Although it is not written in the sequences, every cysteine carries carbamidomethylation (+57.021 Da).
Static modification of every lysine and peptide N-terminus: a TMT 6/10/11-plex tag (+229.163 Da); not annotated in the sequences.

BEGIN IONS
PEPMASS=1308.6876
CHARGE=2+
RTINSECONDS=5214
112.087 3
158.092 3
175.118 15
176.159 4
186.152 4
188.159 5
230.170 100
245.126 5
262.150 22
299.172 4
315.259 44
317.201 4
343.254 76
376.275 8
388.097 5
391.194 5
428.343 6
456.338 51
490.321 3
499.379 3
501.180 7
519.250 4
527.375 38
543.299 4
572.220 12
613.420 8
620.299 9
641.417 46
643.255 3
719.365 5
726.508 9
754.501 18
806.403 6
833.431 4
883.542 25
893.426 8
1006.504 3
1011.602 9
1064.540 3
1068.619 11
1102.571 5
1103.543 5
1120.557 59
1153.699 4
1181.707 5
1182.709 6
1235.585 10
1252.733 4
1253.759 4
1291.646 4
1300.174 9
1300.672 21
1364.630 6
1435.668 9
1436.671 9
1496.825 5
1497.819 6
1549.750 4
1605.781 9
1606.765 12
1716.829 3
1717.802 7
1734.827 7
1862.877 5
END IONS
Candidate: ILANLEQGLAEDGGLSSVTQESR (prob. 0.99)
Mods: only the fixed ones | Calculated monoisotopic mass: 2615.3605 Da | Matched intensity: 86% | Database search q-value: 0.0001 | From protein: Trafficking protein particle complex subunit 12 (Trappc12, Q8K2L8) | Taxon: Mus musculus | Precursor neutral mass: 2615.361 Da | Residues the ladder does not order: none
Peak assignments: 230.170 whole tag, 343.254 b1, 1120.557 y11, 456.338 b2, 641.417 b4, 315.259 a1, 527.375 b3, 883.542 b6, 262.150 y2, 1300.672 precursor-NH3++ isotope, 754.501 b5, 175.118 y1, 1068.619 b8, 1235.585 y12, 1436.671 y14 isotope, 1435.668 y14, 1605.781 y16, 1011.602 b7, 726.508 a5, 1300.174 precursor-NH3++, 620.299 y5, 893.426 y8, 613.420 a4, 1182.709 b9 isotope, 1497.819 b12 isotope, 806.403 y7, 428.343 a2, 1364.630 y13, 1496.825 b12, 391.194 y3, 1181.707 b9, 1862.877 y18, 719.365 y6, 1103.543 y11-NH3, 245.126 y2-NH3, 519.250 y4, 299.172 int(LAN), 1252.733 b10, 499.379 a3, 1006.504 y9, 112.087 immonium R-NH3, 158.092 y1-NH3

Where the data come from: The study's record names Homo sapiens and Mus musculus. Experimental condition: method: TMT isobaric labelling, high pH reversed-phase fractionation, nanoLC-MS/MS DDA; fraction: fraction 11. Enzyme: trypsin. The fragmentation method was HCD.